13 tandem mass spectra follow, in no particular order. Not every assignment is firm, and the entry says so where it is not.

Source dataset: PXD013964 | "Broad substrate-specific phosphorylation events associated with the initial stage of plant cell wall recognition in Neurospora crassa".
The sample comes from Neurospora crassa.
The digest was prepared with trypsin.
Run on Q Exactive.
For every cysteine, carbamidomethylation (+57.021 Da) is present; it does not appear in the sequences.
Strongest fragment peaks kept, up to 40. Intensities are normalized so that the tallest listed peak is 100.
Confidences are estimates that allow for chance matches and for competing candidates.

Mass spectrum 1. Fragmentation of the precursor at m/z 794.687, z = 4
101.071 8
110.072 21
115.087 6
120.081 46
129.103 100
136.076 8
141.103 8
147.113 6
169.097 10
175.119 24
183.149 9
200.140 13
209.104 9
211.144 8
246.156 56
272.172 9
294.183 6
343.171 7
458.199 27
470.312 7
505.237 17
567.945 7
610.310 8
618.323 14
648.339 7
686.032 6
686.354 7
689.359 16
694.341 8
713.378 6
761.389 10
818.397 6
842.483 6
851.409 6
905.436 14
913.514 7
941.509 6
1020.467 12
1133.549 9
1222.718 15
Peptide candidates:
* AKPAPPHVNPPVSS[Phospho]PPVAKPLVAAEATPVVR with an M+2 precursor	0.50
* AKPAPPHVNPPVS[Phospho]SPPVAKPLVAAEATPVVR with an M+2 precursor	0.10
The site of the modification is ambiguous.
Matched peaks for the first candidate: 175.119 = y1, 470.312 = y4, 842.483 = y8, 913.514 = y9, 1222.718 = y12, 941.509 = y18(2+), 200.140 = b2, 818.397 = b16-H2O(2+), 110.072 = H immonium

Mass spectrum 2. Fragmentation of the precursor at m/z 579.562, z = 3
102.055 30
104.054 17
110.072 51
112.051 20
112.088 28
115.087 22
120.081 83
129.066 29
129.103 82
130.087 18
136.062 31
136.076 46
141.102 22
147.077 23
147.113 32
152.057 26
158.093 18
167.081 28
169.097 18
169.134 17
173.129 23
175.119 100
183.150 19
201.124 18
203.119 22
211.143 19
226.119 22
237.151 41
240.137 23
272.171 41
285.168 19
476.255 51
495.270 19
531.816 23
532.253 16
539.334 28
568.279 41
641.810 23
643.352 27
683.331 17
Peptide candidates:
* S[Phospho]STFS[Phospho]DYSLDAARR with an M+1 precursor	0.50
* SS[Phospho]TFS[Phospho]DYSLDAARR with an M+1 precursor	0.30
* SST[Phospho]FS[Phospho]DYSLDAARR with an M+1 precursor	0.10
The site of the modification is ambiguous.
Source protein: Uncharacterized protein (NCU00127, Q7RYK2)
Matched peaks for the first candidate: 175.119 = y1, 237.151 = y4(2+), 476.255 = y8(2+), 158.093 = y1-NH3, 568.279 = y10-H3PO4(2+), 641.810 = y11-H3PO4(2+), 112.088 = R-NH3 immonium, 120.081 = F immonium, 136.076 = Y immonium

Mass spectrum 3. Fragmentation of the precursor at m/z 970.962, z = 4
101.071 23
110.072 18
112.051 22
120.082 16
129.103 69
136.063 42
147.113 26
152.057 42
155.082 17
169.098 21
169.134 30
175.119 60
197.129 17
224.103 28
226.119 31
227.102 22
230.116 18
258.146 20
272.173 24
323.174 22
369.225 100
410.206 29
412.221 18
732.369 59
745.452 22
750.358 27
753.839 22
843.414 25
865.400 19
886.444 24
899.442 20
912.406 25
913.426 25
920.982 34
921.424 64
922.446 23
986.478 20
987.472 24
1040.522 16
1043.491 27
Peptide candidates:
* SPGPAPPQPGPGPVSVSGSTQS[Phospho]PQAAASGVAPHPPVT[Phospho]PPR with an M+2 precursor	0.30
* SPGPAPPQPGPGPVS[Phospho]VSGSTQSPQAAASGVAPHPPVT[Phospho]PPR with an M+2 precursor	0.10
* SPGPAPPQPGPGPVSVS[Phospho]GSTQSPQAAASGVAPHPPVT[Phospho]PPR with an M+2 precursor	0.05
* SPGPAPPQPGPGPVSVSGS[Phospho]TQSPQAAASGVAPHPPVT[Phospho]PPR with an M+2 precursor	0.05
The site of the modification is ambiguous.
Matched peaks for the first candidate: 175.119 = y1, 272.173 = y2, 369.225 = y3, 843.414 = y7, 410.206 = b5, 732.369 = b8, 886.444 = b10, 1040.522 = b12, 224.103 = b3-H2O, 226.119 = internal-GPA, 230.116 = internal-AAS, 323.174 = internal-PPQ, 101.071 = Q immonium, 110.072 = H immonium

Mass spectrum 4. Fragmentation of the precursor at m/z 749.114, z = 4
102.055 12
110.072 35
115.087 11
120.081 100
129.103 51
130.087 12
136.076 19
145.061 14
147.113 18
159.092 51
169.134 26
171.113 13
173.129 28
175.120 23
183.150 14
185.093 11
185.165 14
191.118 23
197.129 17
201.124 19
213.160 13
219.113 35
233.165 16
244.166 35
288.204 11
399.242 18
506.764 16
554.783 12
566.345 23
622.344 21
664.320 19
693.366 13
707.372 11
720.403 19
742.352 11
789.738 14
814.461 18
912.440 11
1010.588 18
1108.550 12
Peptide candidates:
* GSDGATLAHDLSALSLGSGSSPVTFPRS[Phospho]PK with an M+1 precursor	0.60
Matched peaks: 147.113 = y1, 244.166 = y2, 664.320 = y5, 912.440 = y7, 1108.550 = y9, 554.783 = y9(2+), 742.352 = y14(2+), 145.061 = b2, 129.103 = y1-H2O, 130.087 = y1-NH3, 566.345 = y5-H3PO4, 814.461 = y7-H3PO4, 1010.588 = y9-H3PO4, 693.366 = y14-H3PO4(2+), 169.134 = internal-PV-CO, 171.113 = internal-LG, 173.129 = internal-LS-CO, 185.093 = internal-SP, 197.129 = internal-PV, 201.124 = internal-LS, 110.072 = H immonium, 120.081 = F immonium

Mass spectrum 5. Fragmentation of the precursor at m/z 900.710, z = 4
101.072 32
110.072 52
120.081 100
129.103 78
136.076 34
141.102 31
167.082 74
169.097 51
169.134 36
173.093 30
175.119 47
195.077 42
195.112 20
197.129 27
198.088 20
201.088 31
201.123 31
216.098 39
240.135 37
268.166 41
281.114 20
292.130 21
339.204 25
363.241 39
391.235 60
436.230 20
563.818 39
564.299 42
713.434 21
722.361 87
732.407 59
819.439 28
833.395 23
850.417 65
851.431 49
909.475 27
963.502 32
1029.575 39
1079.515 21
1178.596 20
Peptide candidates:
* APRPYASGAIPSTATAHPAPPPVPS[Phospho]PPLSPPISYR with an M+2 precursor	0.35
* APRPYAS[Phospho]GAIPSTATAHPAPPPVPSPPLSPPISYR with an M+2 precursor	0.05
* APRPY[Phospho]ASGAIPSTATAHPAPPPVPSPPLSPPISYR with an M+2 precursor	0.05
* APRPYASGAIPS[Phospho]TATAHPAPPPVPSPPLSPPISYR with an M+2 precursor	0.05
The site of the modification is ambiguous.
Matched peaks for the first candidate: 175.119 = y1, 732.407 = y6, 819.439 = y7, 1029.575 = y9, 563.818 = y10(2+), 169.097 = b2, 436.230 = b9(2+), 909.475 = b19(2+), 141.102 = a2, 198.088 = internal-ASG-H2O, 216.098 = internal-ASG, 339.204 = internal-GAIP, 391.235 = internal-PPPV, 110.072 = H immonium, 136.076 = Y immonium

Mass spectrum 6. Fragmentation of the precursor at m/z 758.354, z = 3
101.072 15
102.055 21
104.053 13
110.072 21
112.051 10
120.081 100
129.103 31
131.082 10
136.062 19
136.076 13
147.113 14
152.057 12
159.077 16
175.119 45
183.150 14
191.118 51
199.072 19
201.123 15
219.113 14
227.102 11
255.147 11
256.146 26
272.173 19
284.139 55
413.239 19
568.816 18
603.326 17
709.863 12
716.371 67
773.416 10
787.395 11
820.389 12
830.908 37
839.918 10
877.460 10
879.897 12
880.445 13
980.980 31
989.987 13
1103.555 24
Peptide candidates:
* DTEPWIPES[Phospho]PVDNRPVSPR with an M+2 precursor	0.90
Source protein: Uncharacterized protein (NCU06406, Q7RW26)
Matched peaks: 175.119 = y1, 272.173 = y2, 413.239 = y7(2+), 568.816 = y10(2+), 255.147 = y2-NH3, 603.326 = y11-H3PO4(2+), 716.371 = y13-H3PO4(2+), 199.072 = b2-H2O, 102.055 = E immonium

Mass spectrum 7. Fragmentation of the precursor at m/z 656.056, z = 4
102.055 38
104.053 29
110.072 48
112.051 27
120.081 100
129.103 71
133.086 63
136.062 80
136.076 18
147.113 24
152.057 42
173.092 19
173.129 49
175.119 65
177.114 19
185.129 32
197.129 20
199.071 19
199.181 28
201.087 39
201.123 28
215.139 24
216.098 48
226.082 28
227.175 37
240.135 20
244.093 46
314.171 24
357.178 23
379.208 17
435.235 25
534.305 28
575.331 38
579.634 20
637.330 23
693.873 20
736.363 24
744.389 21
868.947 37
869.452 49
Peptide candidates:
* NELAELTS[Phospho]PTLTRPGSMS[Phospho]PVGFR with an M+1 precursor	0.45
* NELAELTS[Phospho]PTLTRPGS[Phospho]MSPVGFR with an M+1 precursor	0.15
* NELAELTS[Phospho]PTLT[Phospho]RPGSMSPVGFR with an M+1 precursor	0.10
* NELAELT[Phospho]SPTLTRPGSMS[Phospho]PVGFR with an M+1 precursor	0.10
The site of the modification is ambiguous.
Matched peaks for the first candidate: 175.119 = y1, 379.208 = y3, 575.331 = y5, 244.093 = b2, 357.178 = b3, 637.330 = y12-H3PO4(2+), 693.873 = y13-H3PO4(2+), 744.389 = y14-H3PO4(2+), 226.082 = b2-H2O, 216.098 = a2, 314.171 = internal-ELA, 102.055 = E immonium, 104.053 = M immonium, 120.081 = F immonium

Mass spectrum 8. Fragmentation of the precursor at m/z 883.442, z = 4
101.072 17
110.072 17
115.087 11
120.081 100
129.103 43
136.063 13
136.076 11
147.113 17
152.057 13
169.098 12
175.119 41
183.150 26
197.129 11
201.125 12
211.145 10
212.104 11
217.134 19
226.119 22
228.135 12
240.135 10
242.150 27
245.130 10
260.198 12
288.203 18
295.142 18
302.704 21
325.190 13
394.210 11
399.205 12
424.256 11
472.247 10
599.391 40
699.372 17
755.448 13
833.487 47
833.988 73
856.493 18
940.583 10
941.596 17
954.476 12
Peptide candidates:
* LQTEINPIVNPFATATGDSSTFGTLTSS[Phospho]PTLIR with an M+1 precursor	0.65
* LQTEINPIVNPFATATGDSSTFGTLTS[Phospho]SPTLIR with an M+1 precursor	0.20
The site of the modification is ambiguous.
Source protein: Protein kinase (stk-26, Q1K7L4)
Matched peaks for the first candidate: 175.119 = y1, 288.203 = y2, 599.391 = y5, 954.476 = y8, 242.150 = b2, 472.247 = b4, 699.372 = b6, 755.448 = y7-H3PO4, 856.493 = y8-H3PO4, 325.190 = b3-H2O, 424.256 = internal-NPIV, 101.072 = Q immonium, 120.081 = F immonium

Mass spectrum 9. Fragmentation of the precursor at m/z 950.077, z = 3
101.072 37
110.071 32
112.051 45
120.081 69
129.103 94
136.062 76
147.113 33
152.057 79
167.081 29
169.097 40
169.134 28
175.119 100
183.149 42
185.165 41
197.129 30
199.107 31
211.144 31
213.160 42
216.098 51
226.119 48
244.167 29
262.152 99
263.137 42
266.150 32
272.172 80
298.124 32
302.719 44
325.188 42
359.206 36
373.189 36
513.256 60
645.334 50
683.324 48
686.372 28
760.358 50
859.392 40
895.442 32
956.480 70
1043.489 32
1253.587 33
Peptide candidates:
* DRELESELALEPGS[Phospho]DAGS[Phospho]EPKVDSR with an M+2 precursor	0.55
Matched peaks: 175.119 = y1, 262.152 = y2, 859.392 = b7, 1043.489 = b9, 956.480 = y9-H3PO4, 513.256 = b9-H2O(2+), 683.324 = b12-NH3(2+), 373.189 = a3

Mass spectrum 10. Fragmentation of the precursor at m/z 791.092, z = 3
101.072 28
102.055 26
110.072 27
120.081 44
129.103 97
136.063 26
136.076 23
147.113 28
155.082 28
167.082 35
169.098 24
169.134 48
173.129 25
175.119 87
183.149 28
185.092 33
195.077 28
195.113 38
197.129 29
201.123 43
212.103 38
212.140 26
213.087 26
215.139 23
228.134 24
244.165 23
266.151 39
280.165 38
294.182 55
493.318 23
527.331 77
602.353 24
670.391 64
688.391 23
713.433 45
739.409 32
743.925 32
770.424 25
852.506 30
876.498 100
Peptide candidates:
* GGLPPVPPAPGGPPTKS[Phospho]LPSTPLR with an M+1 precursor	0.80
* GGLPPVPPAPGGPPT[Phospho]KSLPSTPLR with an M+1 precursor	0.10
The site of the modification is ambiguous.
Source protein: von Willebrand RING finger domain-containing protein (NCU07565, Q7S1Y8)
Matched peaks for the first candidate: 175.119 = y1, 670.391 = y6, 228.134 = b3, 852.506 = y8-H3PO4, 743.925 = y15-H3PO4(2+), 876.498 = y18-H3PO4(2+), 212.103 = internal-PGG, 266.151 = internal-PPA, 294.182 = internal-PPV

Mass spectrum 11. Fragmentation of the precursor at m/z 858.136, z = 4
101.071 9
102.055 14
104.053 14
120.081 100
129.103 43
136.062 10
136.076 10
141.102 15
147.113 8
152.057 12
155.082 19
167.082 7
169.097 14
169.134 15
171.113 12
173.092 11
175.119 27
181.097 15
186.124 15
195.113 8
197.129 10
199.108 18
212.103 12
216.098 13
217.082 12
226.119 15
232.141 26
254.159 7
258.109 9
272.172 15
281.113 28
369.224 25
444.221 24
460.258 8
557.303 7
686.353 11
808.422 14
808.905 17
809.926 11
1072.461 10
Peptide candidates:
* RPSGGSMMGQT[Phospho]PPES[Phospho]PNVGPVMGTTTRTSPPR with an M+2 precursor	0.20
* RPS[Phospho]GGSMMGQTPPES[Phospho]PNVGPVMGTTTRTSPPR with an M+2 precursor	0.20
* RPSGGS[Phospho]MMGQTPPES[Phospho]PNVGPVMGTTTRTSPPR with an M+2 precursor	0.15
The site of the modification is ambiguous.
Matched peaks for the first candidate: 175.119 = y1, 272.172 = y2, 369.224 = y3, 557.303 = y5, 254.159 = b2, 1072.461 = b11-H3PO4, 101.071 = Q immonium, 102.055 = E immonium, 104.053 = M immonium

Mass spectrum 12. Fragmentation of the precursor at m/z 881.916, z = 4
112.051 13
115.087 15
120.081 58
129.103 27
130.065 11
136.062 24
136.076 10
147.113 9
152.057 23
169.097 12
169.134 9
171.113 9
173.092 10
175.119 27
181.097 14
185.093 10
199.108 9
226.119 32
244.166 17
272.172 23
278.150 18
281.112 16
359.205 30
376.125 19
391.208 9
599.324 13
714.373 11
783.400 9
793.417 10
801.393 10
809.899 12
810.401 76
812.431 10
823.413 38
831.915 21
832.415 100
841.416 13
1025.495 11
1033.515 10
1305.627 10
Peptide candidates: no peptide assigned

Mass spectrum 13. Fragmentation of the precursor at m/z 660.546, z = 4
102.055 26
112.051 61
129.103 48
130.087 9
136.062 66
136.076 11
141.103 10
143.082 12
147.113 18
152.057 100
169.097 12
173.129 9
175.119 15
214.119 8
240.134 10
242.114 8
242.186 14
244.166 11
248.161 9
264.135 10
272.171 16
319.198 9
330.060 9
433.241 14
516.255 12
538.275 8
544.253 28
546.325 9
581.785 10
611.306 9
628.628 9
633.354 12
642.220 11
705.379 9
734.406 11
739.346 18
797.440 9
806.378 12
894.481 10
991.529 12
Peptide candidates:
* KLS[Phospho]VSGNNEQARDS[Phospho]GAETSINATK with an M+2 precursor	0.40
* KLSVS[Phospho]GNNEQARDS[Phospho]GAETSINATK with an M+2 precursor	0.30
* KLS[Phospho]VS[Phospho]GNNEQARDSGAETSINATK with an M+2 precursor	0.15
The site of the modification is ambiguous.
Source protein: HTH La-type RNA-binding domain-containing protein (NCU02720, Q7SGC9)
Matched peaks for the first candidate: 147.113 = y1, 248.161 = y2, 319.198 = y3, 433.241 = y4, 546.325 = y5, 633.354 = y6, 734.406 = y7, 242.186 = b2, 129.103 = y1-H2O, 130.087 = y1-NH3, 102.055 = E immonium